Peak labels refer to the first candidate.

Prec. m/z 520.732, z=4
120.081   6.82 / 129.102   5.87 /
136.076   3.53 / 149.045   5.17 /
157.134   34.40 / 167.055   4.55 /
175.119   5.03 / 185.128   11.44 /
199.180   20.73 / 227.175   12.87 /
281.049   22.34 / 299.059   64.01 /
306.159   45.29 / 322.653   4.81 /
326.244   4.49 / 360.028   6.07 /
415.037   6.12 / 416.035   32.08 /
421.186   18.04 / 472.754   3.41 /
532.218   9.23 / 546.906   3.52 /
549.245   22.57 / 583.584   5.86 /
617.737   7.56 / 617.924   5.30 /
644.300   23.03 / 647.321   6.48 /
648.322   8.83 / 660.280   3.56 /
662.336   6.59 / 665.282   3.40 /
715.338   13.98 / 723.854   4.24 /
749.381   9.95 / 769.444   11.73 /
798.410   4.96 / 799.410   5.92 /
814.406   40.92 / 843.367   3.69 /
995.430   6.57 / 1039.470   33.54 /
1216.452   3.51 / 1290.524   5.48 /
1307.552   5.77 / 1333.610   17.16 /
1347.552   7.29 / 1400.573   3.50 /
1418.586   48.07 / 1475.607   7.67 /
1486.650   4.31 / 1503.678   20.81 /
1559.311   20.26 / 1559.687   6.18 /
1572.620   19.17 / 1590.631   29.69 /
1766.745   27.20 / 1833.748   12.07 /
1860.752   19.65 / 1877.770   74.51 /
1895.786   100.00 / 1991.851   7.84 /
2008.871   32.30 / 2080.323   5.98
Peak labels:
175.12,y1 +R
306.16,y2 +M
421.19,y3 +D
549.25,y4 +Q
1766.75,y14
1895.79,y15 +E
2008.87,y16 +L
185.13,b2 +AL
1290.52,b11
1418.59,b12 +Q
532.22,y4-NH3
1877.77,y15-H2O
1991.85,y16-NH3
1400.57,b12-H2O
157.13,a2
Best match: ALEEETKNHEAQIQDMR with a calcium ion in place of two protons (+37.947 Da); the site is not settled
Est. probability: 0.90
Source protein: Myosin-10 (MYH10, P35580)
Protein positions: 1182-1198
Measured neutral mass: 2078.899 Da

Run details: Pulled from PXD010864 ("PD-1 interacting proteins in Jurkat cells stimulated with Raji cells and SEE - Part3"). Source species: Homo sapiens. Experimental condition: strain: Jurkat T cells with Raji B cells; material: cell lysate; extract: Strep-Tactin affinity purification of PD-1 complexes. Digestion protease: trypsin. The spectra were recorded on Orbitrap Fusion Lumos. Fragments with a clear isotope pattern were recalculated as singly charged ions.